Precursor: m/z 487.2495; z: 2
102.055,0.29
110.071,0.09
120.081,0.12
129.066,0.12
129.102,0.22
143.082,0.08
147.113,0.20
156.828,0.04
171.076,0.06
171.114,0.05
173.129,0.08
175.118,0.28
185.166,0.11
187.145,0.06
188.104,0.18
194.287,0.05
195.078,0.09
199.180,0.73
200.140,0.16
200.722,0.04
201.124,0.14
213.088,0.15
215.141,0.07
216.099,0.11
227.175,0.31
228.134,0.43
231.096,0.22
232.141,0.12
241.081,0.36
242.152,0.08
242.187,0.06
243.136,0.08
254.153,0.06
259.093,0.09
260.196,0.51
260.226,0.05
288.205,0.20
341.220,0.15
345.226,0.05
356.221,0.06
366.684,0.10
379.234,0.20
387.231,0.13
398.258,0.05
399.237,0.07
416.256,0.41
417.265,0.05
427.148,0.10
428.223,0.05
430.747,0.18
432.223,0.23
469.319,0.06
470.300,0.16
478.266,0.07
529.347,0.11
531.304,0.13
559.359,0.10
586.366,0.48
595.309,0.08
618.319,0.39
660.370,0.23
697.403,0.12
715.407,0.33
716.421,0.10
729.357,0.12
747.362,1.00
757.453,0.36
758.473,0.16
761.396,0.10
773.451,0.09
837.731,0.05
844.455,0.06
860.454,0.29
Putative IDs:
1) EEEGIQLR - 70%
2) EEEGLQLR - 30%
Fragment matches for the first candidate:
y1: 175.12
y2: 288.21
y3: 416.26
y4: 529.35
y5: 586.37
y6: 715.41
y7: 844.46
b2: 259.09
y3-NH3: 399.24
y6-H2O: 697.40
b2-H2O: 241.08
b4-H2O: 427.15
a1: 102.06
a2: 231.10

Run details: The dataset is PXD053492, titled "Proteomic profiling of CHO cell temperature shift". Species sampled: Cricetulus griseus. Cleaved with trypsin. Instrument: Orbitrap Eclipse; fragmentation: HCD.